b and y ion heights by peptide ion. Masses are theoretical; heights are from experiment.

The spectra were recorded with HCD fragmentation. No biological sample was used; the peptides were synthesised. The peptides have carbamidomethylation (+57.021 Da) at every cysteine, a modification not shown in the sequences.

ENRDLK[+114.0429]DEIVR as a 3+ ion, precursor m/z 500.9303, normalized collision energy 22
175.119,1000 = y1
244.093,100 = b2
274.187,1600 = y2
314.656,100 = b5²⁺
316.174,200 = y5²⁺
387.271,2500 = y3
400.194,200 = b3
435.725,3899 = b6²⁺
437.243,2400 = y6²⁺
493.239,1999 = b7²⁺
493.785,2700 = y7²⁺
515.221,1899 = b4
516.314,3300 = y4
551.299,200 = y8²⁺
557.760,1000 = b8²⁺
614.302,800 = b9²⁺
628.305,1999 = b5
629.349,1300 = y9²⁺
631.341,9999 = y5
663.836,400 = b10²⁺
686.371,800 = y10²⁺
870.443,200 = b6
873.479,700 = y6

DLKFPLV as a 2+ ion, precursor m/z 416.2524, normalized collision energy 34
118.086,3501 = y1
229.118,400 = b2
231.170,1000 = y2
328.223,1800 = y3
357.213,2800 = b3
475.292,500 = y4
504.282,9999 = b4
601.334,2400 = b5
603.386,1000 = y5
714.419,800 = b6

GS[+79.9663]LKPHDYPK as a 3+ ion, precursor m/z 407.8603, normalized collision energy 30
147.113,4499 = y1
244.166,9999 = y2
330.161,2400 = y5²⁺
378.687,7900 = y6²⁺
407.229,5297 = y3
442.735,3100 = y7²⁺
522.256,5898 = y4
659.315,2900 = y5
756.367,7797 = y6

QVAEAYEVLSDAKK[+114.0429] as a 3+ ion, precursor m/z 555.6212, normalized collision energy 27
228.134,300 = b2
261.156,1200 = y1
299.171,100 = b3
331.677,300 = y5²⁺
388.219,900 = y6²⁺
389.251,600 = y2
428.214,300 = b4
437.753,200 = y7²⁺
460.288,1200 = y3
499.251,1000 = b5
575.315,1999 = y4
583.806,300 = y9²⁺
619.325,400 = y10²⁺
662.347,9999 = y5
683.846,200 = y11²⁺
719.365,600 = y12²⁺
775.431,5297 = y6
791.357,3401 = b7
874.499,1600 = y7
890.425,1600 = b8
1003.542,700 = y8
1166.605,100 = y9

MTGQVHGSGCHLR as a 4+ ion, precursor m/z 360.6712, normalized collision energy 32
175.119,6201 = y1
213.135,1000 = y3²⁺
233.095,500 = b2
288.203,3200 = y2
308.480,2300 = y8³⁺
321.661,600 = y5²⁺
356.166,400 = b7²⁺
365.177,1000 = y6²⁺
393.687,1800 = y7²⁺
403.196,400 = y11³⁺
425.262,2300 = y3
462.217,7201 = y8²⁺
511.751,500 = y9²⁺
585.293,800 = y4
604.291,900 = y11²⁺
642.314,1800 = y5
729.346,2400 = y6
786.368,9999 = y7
923.426,1800 = y8

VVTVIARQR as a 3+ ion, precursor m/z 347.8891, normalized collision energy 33
175.119,3300 = y1
199.144,800 = b2
265.662,300 = y4²⁺
303.178,800 = y2
322.204,1300 = y5²⁺
371.738,1600 = y6²⁺
422.262,9999 = y7²⁺
471.796,3701 = y8²⁺
530.316,700 = y4
643.400,1200 = y5
742.468,300 = y6
843.516,200 = y7